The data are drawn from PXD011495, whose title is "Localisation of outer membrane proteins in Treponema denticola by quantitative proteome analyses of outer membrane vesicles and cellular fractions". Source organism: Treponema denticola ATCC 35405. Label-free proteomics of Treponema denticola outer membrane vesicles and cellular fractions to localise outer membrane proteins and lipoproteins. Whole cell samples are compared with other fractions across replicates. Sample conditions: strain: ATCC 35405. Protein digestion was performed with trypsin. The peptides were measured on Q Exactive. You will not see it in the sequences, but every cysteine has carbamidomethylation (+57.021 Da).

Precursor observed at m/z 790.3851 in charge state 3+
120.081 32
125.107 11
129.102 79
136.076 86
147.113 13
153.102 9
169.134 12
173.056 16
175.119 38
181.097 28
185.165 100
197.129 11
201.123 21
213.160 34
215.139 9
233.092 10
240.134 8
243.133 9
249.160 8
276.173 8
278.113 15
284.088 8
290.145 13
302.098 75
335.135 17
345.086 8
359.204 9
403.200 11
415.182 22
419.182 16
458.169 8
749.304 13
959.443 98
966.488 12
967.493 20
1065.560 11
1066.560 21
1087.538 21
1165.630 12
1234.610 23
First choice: VIYNGIDCSLFKPITNDEDR
Confidence: 0.90
Modified residues: only the fixed ones | Chemical formula: C103H161N27O35S | Matched intensity: 55% | Backbone bonds with an ion: 7 of 19 | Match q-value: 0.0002 | Protein's organism: Treponema denticola | Observed mass: 2368.133 Da | Order not shown by the fragments: V1-I2, Y3-L10, P13-I14, T15-E18
Assignments: 185.165 [a2] | 959.443 [y8] | 136.076 [imm Y] | 175.119 [y1] | 213.160 [b2] | 120.081 [imm F] | 1234.610 [y10] | 201.123 [internal SL] | 1087.538 [y9] | 335.135 [internal YNG] | 278.113 [internal YN] | 749.304 [y6] | 290.145 [y2] | 197.129 [internal IT-18] | 215.139 [internal IT]